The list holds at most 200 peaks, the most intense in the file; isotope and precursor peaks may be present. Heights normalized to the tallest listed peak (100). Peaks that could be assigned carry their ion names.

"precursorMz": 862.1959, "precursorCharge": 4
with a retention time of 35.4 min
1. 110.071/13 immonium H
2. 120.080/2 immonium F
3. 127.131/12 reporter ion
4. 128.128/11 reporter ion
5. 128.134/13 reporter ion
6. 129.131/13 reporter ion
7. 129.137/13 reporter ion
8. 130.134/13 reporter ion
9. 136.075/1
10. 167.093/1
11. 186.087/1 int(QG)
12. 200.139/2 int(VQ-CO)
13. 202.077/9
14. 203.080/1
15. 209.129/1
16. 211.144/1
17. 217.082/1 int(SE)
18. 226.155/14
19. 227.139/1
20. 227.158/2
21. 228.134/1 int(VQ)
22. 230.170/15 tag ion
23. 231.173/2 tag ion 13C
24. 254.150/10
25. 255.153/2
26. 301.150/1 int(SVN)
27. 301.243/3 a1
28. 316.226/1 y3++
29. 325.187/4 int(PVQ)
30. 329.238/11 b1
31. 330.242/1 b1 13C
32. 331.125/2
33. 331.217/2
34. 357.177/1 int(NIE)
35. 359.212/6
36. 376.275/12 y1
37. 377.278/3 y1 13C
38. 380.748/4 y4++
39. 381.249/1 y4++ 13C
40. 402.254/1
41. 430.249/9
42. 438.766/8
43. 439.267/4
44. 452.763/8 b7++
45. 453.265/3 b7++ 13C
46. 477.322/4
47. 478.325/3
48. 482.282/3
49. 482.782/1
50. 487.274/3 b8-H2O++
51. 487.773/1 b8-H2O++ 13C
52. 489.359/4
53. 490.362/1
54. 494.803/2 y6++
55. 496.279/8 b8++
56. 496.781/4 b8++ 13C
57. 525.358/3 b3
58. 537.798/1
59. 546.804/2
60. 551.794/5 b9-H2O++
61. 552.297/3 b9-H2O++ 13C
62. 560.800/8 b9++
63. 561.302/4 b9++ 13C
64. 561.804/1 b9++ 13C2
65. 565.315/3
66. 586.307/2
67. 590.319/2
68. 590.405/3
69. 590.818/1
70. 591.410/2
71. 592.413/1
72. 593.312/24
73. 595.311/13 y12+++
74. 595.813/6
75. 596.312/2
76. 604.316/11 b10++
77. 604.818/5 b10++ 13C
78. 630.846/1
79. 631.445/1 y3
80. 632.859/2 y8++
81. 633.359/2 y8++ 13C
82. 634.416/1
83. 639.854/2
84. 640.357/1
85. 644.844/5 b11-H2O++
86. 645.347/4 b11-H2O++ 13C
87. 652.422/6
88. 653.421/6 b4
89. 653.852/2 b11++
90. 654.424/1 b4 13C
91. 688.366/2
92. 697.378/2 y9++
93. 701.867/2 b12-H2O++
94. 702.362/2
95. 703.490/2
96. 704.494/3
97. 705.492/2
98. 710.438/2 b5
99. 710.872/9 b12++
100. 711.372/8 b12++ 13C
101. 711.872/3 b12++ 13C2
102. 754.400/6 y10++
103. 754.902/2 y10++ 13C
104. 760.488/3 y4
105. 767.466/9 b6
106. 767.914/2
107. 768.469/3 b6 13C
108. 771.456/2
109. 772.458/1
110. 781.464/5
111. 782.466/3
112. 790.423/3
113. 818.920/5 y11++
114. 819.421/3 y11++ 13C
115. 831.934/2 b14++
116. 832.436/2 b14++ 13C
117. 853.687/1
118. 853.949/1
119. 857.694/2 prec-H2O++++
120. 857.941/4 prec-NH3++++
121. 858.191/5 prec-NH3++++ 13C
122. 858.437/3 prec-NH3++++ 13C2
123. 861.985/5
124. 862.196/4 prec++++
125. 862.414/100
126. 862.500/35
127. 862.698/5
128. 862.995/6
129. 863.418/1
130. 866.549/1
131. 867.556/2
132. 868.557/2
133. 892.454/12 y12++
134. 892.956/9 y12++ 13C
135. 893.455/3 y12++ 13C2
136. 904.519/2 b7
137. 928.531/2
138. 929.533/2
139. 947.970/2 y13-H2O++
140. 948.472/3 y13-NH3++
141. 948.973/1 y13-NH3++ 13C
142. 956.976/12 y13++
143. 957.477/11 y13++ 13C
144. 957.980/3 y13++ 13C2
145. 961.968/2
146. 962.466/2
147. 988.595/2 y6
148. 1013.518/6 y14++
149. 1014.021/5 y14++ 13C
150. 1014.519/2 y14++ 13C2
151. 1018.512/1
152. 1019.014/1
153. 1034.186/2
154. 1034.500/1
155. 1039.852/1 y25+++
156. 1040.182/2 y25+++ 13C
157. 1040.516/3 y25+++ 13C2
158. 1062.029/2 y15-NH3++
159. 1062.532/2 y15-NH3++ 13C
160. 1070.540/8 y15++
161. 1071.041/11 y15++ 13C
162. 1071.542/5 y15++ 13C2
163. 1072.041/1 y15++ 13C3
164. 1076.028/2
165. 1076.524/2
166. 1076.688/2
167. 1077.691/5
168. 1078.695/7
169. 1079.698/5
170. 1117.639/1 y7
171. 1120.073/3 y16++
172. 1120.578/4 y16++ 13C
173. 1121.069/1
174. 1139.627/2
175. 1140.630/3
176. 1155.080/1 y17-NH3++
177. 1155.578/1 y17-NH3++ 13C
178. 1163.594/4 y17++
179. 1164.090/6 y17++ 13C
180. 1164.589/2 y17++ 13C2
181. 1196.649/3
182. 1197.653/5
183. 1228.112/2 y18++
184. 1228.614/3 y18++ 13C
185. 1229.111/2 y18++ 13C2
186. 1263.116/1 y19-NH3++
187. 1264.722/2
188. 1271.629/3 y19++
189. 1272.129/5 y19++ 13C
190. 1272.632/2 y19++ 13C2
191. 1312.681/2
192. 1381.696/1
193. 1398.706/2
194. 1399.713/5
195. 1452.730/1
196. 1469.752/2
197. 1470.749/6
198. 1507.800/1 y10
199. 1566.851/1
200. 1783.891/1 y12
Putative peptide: [+229.1629]-VPVQGGHSESVNIEFENEFELDEVRK[+229.1629]
Assignment confidence: 99%
Precursor error: -0.6 ppm
Matched intensity: 55%
Bonds covered: 22 of 25
Source protein: Aspartate-semialdehyde dehydrogenase (asd, A0AAD0YXN7)
Position in protein: 229-254
Residues whose order the peaks leave open: P2-V3, L21-D22, V24-R25

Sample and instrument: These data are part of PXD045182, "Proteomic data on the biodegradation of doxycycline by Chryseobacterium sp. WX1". The sample was sourced from Chryseobacterium sp. P567. Conditions of this sample: strain: WX1; material: cells; time: 24 h; medium: doxycycline degradation medium. The peptides come from proteins digested with trypsin. Fragmentation: HCD; instrument: Orbitrap Exploris 480.